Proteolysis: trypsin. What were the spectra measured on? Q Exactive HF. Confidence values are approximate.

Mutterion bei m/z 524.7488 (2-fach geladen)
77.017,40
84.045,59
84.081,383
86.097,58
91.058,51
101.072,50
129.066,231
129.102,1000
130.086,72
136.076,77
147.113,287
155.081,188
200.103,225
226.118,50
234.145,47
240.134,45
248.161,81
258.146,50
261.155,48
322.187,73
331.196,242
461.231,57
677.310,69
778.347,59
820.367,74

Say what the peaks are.
147.113 [y1 +K] | 261.155 [y2 +N] | 461.231 [y4 +AE] | 677.310 [y6 +SE] | 129.066 [b2 +AG] | 200.103 [b3 +A] | 129.102 [y1-H2O] | 130.086 [y1-NH3] | 101.072 [a2] | 84.045 [imm(E-H2O)] | 84.081 [imm(K-NH3)]

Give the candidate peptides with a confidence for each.
- AGAATSEAENK (99%)

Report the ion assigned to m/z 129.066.
What appears at m/z 129.066 is b2, namely the first 2 residues (AG), charge 1+.

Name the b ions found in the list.
b2 and b3.

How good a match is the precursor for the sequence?
The m/z calculates to 524.7489, so the error is -0.2 ppm.